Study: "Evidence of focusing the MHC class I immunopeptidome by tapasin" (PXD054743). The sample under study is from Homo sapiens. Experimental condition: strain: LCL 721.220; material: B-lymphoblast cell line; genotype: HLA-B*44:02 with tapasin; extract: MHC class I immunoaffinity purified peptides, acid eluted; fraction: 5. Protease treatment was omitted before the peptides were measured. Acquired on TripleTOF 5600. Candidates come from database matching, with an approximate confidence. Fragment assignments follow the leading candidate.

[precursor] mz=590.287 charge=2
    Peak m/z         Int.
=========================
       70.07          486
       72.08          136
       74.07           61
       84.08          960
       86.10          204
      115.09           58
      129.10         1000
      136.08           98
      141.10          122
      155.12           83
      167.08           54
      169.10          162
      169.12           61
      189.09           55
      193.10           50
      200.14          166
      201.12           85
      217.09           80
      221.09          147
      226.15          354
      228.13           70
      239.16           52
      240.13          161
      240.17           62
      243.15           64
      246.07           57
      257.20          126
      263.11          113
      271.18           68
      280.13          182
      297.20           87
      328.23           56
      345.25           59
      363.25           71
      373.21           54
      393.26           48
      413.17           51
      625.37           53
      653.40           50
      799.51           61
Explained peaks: y2 280.13; b2 217.09; y2-NH3 263.11; a2 189.09; imm L/I 86.10
Peptide: SENQLQTVNF
ID confidence: 60%
Could also be: nothing close